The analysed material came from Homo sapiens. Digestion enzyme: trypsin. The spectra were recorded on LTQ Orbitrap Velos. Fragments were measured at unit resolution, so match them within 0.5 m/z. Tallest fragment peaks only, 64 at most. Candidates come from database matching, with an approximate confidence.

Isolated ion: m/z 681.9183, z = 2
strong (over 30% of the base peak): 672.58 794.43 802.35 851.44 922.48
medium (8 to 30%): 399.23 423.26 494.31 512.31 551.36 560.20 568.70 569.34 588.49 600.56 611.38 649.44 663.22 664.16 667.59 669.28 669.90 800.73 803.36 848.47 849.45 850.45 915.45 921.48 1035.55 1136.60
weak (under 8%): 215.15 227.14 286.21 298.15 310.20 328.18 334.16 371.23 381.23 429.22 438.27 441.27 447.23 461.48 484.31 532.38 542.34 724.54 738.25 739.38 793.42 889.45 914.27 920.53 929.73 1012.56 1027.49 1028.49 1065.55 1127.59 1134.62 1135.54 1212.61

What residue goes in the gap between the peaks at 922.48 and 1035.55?
That is a gap of 113.07, so it matches leucine or isoleucine (L/I) (residue mass 113.08).

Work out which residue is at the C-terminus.
Lysine (K).

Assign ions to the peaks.
227.14 is b2, 298.15 is y2, 310.20 is b3-H2O, 328.18 is b3, 423.26 is b4-H2O, 441.27 is b4, 484.31 is a5, 494.31 is b5-H2O, 512.31 is b5, 551.36 is b6-H2O, 568.70 is y11++, 569.34 is b6, 672.58 is precursor-H2O++, 794.43 is y7, 851.44 is y8, 922.48 is y9, 1035.55 is y10, 1065.55 is b11, 1136.60 is y11, 1212.61 is b12

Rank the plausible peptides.
IITLAGPTNAIFK[+4.0251]
Reliability: 99%

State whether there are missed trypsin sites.
Count: 0.